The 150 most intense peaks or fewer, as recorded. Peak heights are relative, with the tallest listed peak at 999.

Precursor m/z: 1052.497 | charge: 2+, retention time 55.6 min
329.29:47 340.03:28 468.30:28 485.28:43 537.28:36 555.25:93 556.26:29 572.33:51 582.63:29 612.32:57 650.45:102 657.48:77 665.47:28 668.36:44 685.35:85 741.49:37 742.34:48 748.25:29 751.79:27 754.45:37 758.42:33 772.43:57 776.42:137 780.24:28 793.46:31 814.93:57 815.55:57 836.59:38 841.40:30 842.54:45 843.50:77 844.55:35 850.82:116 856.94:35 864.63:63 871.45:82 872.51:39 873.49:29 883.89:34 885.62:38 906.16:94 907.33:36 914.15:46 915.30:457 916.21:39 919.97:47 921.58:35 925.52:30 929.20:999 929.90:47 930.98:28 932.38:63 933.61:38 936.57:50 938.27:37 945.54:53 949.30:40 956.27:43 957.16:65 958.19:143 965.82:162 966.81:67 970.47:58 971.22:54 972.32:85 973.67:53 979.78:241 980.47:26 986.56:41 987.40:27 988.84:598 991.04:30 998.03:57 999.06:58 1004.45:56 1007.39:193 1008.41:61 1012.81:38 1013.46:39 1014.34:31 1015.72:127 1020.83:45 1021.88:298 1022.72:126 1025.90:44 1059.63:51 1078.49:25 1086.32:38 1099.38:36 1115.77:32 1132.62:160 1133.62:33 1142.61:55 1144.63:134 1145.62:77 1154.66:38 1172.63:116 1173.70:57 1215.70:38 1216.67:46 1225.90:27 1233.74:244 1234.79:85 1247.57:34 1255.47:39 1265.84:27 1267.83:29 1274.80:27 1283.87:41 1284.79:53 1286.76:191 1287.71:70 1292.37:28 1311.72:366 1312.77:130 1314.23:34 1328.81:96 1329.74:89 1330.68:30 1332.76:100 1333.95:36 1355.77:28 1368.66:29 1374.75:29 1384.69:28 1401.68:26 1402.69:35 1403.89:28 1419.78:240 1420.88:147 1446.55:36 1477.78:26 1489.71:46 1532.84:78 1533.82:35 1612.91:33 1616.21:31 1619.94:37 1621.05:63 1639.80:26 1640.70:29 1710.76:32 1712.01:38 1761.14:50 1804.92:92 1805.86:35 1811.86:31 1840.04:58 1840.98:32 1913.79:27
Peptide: C(+57.02)RGQ(-17.03)SISVTSIRPC(+57.02)AAETQ (0.65)
Measured neutral mass: 2102.979 Da
Annotation:
468.30,b4-NH3+
485.28,b4+
555.25,b5-NH3+
556.26,b5-NH3+ isotope
572.33,b5+
657.48,a6+
668.36,b6-NH3+
685.35,b6+
754.45,b7-H2O+
758.42,y7-H2O+
772.43,b7+
776.42,y7+
843.50,a8+
871.45,b8+
872.51,b8+ isotope
929.20,b17++
979.78,b18++
1059.63,b10+
1132.62,y10+
1133.62,y10+ isotope
1144.63,a11+
1154.66,b11-H2O+
1172.63,b11+
1173.70,b11+ isotope
1215.70,y11-H2O+
1216.67,y11-NH3+
1233.74,y11+
1234.79,y11+ isotope
1311.72,b12-NH3+
1312.77,b12-NH3+ isotope
1328.81,b12+
1329.74,b12+ isotope
1332.76,y12+
1333.95,y12+ isotope
1419.78,y13+
1420.88,y13+ isotope
1532.84,y14+
1533.82,y14+ isotope
1619.94,y15+
1639.80,b15-NH3+
1640.70,b15-NH3+ isotope
1840.04,b17-NH3+
1840.98,b17-NH3+ isotope

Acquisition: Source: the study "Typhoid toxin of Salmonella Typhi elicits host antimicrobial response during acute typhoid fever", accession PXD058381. Organism: Homo sapiens. Protease for the digest: trypsin. Instrument and fragmentation method: LTQ Orbitrap Elite, CID. MS2 resolution: low (0.5 m/z tolerance).